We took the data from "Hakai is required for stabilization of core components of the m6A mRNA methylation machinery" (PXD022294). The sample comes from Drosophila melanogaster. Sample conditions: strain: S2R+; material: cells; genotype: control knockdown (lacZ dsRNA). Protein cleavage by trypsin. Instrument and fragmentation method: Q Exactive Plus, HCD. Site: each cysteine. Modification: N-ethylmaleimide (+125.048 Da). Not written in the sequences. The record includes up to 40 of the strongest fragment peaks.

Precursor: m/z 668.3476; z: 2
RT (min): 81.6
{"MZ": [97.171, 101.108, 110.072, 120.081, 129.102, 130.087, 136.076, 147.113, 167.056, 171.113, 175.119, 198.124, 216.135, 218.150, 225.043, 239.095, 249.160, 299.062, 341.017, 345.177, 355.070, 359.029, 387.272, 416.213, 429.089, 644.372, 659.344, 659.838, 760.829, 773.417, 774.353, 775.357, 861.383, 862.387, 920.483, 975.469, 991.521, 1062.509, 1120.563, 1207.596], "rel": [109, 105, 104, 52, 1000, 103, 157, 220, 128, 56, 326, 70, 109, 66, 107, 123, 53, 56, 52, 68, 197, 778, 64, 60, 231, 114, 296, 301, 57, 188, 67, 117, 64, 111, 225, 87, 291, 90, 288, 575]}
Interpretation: KSEAFEQEIVR (very high, 99%)
Elemental formula: C58H94N16O20; Mass error: -1.8 ppm; Intensity explained: 44%; Backbone bonds with an ion: 9 of 10; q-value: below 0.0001; Measured neutral mass: 1334.681 Da; Order not shown by the fragments: Q7-E8
Assigned peaks: 101.11 -> a1 | 120.08 -> imm(F) | 175.12 -> y1 | 198.12 -> b2-H2O | 216.14 -> b2 | 345.18 -> b3 | 387.27 -> y3 | 416.21 -> b4 | 644.37 -> y5 | 659.34 -> prec-H2O^2 | 659.84 -> prec-NH3^2 | 773.42 -> y6 | 920.48 -> y7 | 991.52 -> y8 | 1062.51 -> b9 | 1120.56 -> y9 | 1207.60 -> y10